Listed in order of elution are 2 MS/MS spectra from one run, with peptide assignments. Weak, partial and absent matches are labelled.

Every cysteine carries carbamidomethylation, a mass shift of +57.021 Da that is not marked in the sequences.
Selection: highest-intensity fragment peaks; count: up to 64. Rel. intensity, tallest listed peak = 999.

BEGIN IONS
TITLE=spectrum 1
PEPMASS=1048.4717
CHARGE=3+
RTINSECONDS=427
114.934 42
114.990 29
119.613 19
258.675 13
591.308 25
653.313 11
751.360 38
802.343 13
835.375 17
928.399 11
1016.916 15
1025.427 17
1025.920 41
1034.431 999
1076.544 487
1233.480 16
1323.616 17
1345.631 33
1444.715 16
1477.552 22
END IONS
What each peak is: -
Proposed sequence: none found
Measured neutral mass: 3142.393 Da

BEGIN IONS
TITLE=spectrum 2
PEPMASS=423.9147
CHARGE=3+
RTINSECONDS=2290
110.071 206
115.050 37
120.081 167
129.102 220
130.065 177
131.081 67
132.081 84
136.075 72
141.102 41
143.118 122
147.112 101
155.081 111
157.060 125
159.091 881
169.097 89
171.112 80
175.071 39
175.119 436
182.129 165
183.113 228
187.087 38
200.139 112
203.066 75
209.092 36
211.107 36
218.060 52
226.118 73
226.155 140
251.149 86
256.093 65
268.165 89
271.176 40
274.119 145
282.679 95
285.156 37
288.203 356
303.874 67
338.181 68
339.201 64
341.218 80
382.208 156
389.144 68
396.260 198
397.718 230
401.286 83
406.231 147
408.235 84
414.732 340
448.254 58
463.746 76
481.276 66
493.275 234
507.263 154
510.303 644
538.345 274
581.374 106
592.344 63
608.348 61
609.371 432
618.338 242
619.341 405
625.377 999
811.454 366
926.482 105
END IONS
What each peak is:
m/z 175.12: y1
m/z 288.20: y2
m/z 401.29: y3
m/z 538.35: y4
m/z 625.38: y5
m/z 271.18: y2-NH3
m/z 608.35: y5-NH3
m/z 338.18: internal-SHL
m/z 110.07: imm(H)
m/z 120.08: imm(F)
Proposed sequence: AFRRNSHLLR (probable, 85%)
Bond coverage: 5 of 9; Measured neutral mass: 1268.722 Da; Order not shown by the fragments: A1-N5

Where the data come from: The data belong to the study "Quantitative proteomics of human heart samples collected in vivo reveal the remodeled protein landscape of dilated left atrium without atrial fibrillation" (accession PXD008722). The biological material was derived from Homo sapiens. Sample conditions: material: right atrium biopsy; clinical group: mitral valve regurgitation; fraction: 5. Digestion: trypsin. Instrument: Q Exactive (fragmentation by HCD).